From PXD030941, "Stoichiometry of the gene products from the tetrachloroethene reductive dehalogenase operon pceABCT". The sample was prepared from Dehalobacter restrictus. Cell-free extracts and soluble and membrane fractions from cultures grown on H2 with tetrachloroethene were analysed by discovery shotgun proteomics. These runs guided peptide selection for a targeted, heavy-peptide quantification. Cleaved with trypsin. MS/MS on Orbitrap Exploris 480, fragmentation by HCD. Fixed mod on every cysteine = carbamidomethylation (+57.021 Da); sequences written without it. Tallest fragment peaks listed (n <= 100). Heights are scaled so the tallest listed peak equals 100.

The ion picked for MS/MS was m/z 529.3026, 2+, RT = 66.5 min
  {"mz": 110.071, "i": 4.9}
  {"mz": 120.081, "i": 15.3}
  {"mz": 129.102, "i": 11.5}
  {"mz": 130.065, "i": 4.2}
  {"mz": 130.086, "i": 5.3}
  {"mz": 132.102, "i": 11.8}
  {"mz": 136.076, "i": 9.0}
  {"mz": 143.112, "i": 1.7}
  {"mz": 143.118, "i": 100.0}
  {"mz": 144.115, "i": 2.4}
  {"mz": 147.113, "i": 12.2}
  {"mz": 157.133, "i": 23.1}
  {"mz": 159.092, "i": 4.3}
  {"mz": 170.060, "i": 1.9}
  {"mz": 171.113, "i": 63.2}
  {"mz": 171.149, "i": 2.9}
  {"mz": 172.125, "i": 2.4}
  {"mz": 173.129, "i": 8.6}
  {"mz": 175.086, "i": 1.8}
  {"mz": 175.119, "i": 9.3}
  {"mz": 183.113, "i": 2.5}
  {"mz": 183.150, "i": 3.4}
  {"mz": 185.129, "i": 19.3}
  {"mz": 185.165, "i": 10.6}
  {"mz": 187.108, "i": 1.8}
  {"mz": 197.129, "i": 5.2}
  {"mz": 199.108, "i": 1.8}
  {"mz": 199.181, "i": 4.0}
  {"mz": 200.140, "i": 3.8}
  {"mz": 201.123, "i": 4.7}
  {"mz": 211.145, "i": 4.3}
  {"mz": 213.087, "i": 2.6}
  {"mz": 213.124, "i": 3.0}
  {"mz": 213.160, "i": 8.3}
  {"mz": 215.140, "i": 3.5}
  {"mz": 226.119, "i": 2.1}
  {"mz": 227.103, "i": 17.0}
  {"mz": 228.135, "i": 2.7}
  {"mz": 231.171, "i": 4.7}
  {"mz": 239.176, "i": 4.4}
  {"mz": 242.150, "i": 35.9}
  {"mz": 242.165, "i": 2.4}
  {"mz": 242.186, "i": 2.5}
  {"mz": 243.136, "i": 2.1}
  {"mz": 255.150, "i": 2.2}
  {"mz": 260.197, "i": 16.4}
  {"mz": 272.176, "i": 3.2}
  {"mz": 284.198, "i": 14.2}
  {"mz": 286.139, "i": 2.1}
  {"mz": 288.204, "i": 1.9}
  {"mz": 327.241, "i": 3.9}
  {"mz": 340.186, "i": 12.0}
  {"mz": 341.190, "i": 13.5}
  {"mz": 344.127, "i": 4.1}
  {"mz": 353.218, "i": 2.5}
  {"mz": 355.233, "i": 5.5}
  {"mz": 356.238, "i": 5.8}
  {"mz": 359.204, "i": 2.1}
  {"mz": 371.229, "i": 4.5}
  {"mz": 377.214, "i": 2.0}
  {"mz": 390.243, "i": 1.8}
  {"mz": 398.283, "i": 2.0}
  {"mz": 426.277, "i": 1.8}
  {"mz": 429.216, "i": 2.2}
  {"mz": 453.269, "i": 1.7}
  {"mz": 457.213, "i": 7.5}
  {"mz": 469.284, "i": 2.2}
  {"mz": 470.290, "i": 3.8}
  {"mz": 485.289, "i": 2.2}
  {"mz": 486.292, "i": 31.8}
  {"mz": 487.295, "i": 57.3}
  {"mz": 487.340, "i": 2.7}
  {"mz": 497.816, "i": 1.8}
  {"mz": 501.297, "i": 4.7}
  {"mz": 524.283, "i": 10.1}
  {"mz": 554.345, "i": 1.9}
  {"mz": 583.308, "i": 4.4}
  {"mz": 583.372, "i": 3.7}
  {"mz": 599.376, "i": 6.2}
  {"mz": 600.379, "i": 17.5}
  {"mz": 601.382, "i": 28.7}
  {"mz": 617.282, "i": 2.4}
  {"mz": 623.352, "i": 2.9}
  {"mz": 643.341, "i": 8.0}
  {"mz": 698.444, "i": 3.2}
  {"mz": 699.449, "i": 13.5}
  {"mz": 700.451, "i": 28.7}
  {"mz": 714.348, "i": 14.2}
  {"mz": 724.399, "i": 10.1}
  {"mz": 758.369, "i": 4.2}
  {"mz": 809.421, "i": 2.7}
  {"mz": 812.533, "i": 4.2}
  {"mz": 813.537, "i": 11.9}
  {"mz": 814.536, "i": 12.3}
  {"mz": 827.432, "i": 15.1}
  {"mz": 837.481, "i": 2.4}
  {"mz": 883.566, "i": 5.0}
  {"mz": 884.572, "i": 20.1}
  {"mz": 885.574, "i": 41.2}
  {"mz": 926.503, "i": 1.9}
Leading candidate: KLEPDMLVI
Confidence: 0.80
Neutral mass: 1056.591 Da
Ion assignments: 827.432 is b7 | 714.348 is b6 | 132.102 is y1 | 213.160 is y2-H2O | 231.171 is y2 | 371.229 is b3 | 583.308 is b5 | 809.421 is b7-H2O | 242.186 is b2 | 353.218 is b3-H2O | 926.503 is b8